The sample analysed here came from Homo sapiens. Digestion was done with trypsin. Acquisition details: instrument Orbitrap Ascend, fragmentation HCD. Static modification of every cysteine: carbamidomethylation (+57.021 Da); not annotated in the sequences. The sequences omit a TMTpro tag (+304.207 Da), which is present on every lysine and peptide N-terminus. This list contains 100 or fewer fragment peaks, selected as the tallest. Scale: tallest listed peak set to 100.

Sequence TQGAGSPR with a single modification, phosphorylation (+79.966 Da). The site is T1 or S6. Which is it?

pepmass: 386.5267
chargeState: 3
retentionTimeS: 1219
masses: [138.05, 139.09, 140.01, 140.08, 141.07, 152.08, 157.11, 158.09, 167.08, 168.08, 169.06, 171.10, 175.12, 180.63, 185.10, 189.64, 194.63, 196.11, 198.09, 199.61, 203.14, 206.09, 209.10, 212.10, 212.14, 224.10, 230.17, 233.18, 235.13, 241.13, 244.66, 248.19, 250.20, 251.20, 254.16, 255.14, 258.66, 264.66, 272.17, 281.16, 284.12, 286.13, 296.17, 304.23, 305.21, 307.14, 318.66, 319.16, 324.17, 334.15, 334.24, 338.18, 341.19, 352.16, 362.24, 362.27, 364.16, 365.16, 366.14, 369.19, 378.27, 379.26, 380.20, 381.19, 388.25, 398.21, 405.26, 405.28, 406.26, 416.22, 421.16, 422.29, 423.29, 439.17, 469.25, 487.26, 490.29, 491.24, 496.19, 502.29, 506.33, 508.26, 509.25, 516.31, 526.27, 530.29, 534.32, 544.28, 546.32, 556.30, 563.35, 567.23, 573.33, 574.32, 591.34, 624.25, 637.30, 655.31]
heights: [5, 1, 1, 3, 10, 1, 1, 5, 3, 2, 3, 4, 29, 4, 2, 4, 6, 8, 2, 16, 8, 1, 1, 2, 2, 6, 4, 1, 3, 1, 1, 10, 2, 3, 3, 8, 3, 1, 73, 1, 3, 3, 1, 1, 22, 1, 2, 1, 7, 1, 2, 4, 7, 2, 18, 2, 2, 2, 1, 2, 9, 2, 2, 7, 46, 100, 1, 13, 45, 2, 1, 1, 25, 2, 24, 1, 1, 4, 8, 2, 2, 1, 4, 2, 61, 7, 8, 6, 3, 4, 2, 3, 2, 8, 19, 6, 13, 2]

The site is S6, that is, TQGAGS(+79.97)PR. Compatible with b1 at 406.26, y4 at 496.19 and b3 at 591.34: S6. Not compatible: T1.

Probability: 0.99
Fragment assignments: 175.12 = y1; 272.17 = y2; 439.17 = y3; 496.19 = y4; 567.23 = y5; 284.12 = y5 2+; 624.25 = y6; 406.26 = b1; 534.32 = b2; 591.34 = b3; 157.11 = y1-H2O; 158.09 = y1-NH3; 254.16 = y2-H2O; 255.14 = y2-NH3; 341.19 = y3-H3PO4; 421.16 = y3-H2O; 171.10 = y3-H3PO4 2+; 398.21 = y4-H3PO4; 199.61 = y4-H3PO4 2+; 469.25 = y5-H3PO4; 235.13 = y5-H3PO4 2+; 526.27 = y6-H3PO4; 516.31 = b2-H2O; 573.33 = b3-H2O; 574.32 = b3-NH3; 378.27 = a1; 506.33 = a2; 563.35 = a3; 305.21 = cleaved tag